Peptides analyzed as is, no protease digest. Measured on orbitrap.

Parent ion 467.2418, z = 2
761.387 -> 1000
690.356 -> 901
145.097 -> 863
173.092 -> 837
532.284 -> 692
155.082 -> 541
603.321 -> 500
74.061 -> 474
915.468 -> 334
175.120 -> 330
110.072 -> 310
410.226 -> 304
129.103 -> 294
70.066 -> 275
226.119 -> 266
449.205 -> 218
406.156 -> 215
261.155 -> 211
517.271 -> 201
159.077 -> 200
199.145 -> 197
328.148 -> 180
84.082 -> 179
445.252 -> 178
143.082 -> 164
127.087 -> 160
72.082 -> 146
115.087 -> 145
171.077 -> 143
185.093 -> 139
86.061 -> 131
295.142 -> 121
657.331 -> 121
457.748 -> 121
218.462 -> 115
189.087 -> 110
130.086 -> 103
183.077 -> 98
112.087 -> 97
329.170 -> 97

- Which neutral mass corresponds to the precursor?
  The expression (m/z − 1.00728) × 2 evaluates to 932.469 Da.

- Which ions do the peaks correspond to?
  y1 +R 175.120 | y4 +AQA 445.252 | y5 +S 532.284 | y6 +A 603.321 | y7 +S 690.356 | y8 +A 761.387 | b2 +AT 173.092 | b2-H2O 155.082 | b3-H2O 226.119 | a2 145.097 | int. AS 159.077 | T immonium 74.061 | R-NH3 immonium 112.087

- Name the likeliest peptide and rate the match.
    ATASASAQAR (prob. 0.99)

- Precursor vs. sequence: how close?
  The calculated m/z comes out at 467.2411, for an error of +1.6 ppm.